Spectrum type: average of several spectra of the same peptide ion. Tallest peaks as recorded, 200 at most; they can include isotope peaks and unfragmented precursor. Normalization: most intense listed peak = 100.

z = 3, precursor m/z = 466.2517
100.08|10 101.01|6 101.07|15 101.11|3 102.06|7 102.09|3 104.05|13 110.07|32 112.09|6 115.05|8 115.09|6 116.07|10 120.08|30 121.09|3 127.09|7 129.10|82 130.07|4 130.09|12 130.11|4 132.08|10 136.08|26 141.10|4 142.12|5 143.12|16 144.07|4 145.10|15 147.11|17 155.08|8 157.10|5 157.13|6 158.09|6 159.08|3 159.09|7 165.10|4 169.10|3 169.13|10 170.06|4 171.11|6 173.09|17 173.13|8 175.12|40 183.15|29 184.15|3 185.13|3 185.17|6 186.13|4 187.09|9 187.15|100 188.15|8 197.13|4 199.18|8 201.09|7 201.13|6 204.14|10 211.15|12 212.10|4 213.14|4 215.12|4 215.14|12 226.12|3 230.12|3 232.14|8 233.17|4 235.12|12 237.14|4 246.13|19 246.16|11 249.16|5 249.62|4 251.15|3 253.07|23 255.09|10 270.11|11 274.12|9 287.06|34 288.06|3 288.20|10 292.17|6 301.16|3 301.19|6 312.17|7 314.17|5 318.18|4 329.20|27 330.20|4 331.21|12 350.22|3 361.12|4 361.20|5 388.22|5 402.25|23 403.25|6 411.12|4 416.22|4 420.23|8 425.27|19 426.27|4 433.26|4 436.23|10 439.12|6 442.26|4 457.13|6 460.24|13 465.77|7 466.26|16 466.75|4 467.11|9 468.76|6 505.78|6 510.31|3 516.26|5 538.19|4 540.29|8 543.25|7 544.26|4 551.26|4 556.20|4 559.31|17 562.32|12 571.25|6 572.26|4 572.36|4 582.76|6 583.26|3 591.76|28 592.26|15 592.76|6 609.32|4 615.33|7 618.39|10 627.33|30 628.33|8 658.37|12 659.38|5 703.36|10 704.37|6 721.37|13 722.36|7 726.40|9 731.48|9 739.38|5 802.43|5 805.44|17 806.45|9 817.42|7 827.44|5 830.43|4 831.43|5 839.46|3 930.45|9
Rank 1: ATGAYKFVVMPGR, very high, 99%
Calculated monoisotopic mass: 1395.7333 Da
Share of listed intensity explained: 24%
Protein: Glucans biosynthesis protein G (mdoG, P33136)
Protein's organism: Escherichia coli
Order taken from the database: A1-T2, Y5-K6
Identified fragments: 175.12 y1 +R, 232.14 y2 +G, 329.20 y3 +P, 165.10 y3++, 460.24 y4 +M, 559.31 y5 +V, 658.37 y6 +V, 805.44 y7 +F, 173.09 b2 +AT, 230.12 b3 +G, 301.16 b4 +A, 739.38 b7 +YKF, 158.09 y1-NH3, 215.12 y2-NH3, 312.17 y3-NH3, 540.29 y9-NH3++, 155.08 b2-H2O, 212.10 b3-H2O, 721.37 b7-H2O, 145.10 a2, 466.26 p+++, 420.23 internal GAYK, 101.11 imm K, 104.05 imm M, 112.09 imm R-NH3, 120.08 imm F, 136.08 imm Y, 121.09 imm F isotope, 330.20 y3 isotope, 659.38 y6 isotope, 722.36 b7-H2O isotope, 806.45 y7 isotope

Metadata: Species sampled: Escherichia coli. MS2 fragmentation method: HCD.